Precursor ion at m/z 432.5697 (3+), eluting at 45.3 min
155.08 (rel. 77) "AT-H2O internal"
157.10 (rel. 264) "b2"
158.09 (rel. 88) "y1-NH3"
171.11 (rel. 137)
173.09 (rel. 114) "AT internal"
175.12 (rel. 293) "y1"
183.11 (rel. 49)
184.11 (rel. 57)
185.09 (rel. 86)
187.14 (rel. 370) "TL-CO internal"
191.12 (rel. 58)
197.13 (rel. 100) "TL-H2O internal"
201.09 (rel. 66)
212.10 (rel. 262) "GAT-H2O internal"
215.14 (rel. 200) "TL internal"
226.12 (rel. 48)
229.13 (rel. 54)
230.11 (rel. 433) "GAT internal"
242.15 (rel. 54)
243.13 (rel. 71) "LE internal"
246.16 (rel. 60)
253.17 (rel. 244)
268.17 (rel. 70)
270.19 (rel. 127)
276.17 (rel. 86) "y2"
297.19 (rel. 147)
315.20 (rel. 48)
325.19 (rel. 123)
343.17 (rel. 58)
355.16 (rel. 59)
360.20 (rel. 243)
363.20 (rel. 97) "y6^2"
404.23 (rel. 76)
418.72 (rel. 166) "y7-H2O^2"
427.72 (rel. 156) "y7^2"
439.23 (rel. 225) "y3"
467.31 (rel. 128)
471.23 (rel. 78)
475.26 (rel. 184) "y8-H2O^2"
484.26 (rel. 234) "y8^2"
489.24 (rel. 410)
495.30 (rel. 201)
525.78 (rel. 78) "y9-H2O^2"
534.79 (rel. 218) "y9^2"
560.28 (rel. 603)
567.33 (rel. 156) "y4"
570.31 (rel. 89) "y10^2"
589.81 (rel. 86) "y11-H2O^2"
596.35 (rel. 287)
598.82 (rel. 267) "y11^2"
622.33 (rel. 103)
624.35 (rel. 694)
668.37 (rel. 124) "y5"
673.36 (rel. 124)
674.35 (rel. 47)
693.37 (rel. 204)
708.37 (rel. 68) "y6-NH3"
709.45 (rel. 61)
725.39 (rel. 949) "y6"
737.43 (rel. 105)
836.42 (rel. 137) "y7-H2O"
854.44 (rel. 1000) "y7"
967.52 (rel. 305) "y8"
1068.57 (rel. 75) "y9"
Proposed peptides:
* VGATLEGTKYTR (99%)
PTMs: none | Monoisotopic mass: 1294.6881 Da | Precursor mass error: -0.7 ppm | Intensity explained: 59% | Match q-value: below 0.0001
Likely also present: LRPGAELAENAR, 3+, precursor 432.91. Ions: 246.16: y2 | 270.19: b2 | 360.20: y3 | 489.24: y4 | 495.30: b5 | 560.28: y5 | 624.35: b6 | 673.36: y6 | 737.43: b7

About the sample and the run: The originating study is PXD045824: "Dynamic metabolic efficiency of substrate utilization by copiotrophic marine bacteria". Organisms in this study: Alteromonas macleodii and Ruegeria pomeroyi DSS-3. Digestion of the proteins employed trypsin. Tandem mass spectra were obtained on Orbitrap Fusion.